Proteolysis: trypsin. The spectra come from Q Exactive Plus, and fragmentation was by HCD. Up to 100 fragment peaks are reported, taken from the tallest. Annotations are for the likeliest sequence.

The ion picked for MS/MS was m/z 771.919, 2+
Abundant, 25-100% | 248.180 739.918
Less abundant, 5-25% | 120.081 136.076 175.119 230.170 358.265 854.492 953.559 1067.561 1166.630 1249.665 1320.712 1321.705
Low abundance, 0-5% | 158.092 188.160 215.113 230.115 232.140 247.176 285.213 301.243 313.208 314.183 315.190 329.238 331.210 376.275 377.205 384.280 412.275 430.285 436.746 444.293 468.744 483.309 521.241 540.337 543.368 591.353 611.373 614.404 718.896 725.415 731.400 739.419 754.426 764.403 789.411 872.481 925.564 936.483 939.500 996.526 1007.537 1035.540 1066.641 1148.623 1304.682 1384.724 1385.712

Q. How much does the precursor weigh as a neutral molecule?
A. Multiplying (m/z − 1.00728) by 2 gives a neutral mass of 1541.823 Da.

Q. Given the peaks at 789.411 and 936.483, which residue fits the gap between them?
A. The gap amounts to 147.072; the matching residue is phenylalanine (F) at residue mass 147.068.

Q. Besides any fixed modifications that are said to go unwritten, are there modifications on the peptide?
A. Modified: yes (a TMT 6/10/11-plex tag on the N-terminus and oxidation on M1).

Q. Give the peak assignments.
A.
y1 +R	175.119
y2 +G	232.140
y3 +V	331.210
y4 +I	444.293
y6 +FY	754.426
y8 +AN	939.500
y9 +G	996.526
y10 +A	1067.561
y11 +V	1166.630
b1 +[+229.1629]-M[+15.9949]	377.205
b6	789.411
b7 +F	936.483
y1-NH3	158.092
y2-NH3	215.113
y3-NH3	314.183
b2-CH4SO	412.275
b3-CH4SO	483.309
b4-CH4SO	540.337
b5-CH4SO	611.373
b6-CH4SO	725.415
b7-CH4SO	872.481
b8-CH4SO	1035.540
b9-CH4SO	1148.623
p-CH4SO++	739.918
Imm-F	120.081
Imm-Y	136.076
cleaved tag	230.170

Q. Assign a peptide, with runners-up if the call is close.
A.
  [+229.1629]-M[+15.9949]VAGANFYIVGR 99%

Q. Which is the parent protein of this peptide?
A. 3'-phosphoadenosine 5'-phosphosulfate synthase 1 (PAPSS1, A0A8V0XTM2), residues 511 to 522.

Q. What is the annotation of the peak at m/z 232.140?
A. m/z 232.140 = y2; the last 2 residues (GR), charge 1+.

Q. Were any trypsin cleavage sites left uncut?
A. There are none.

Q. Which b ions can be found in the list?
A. b1, b6 and b7.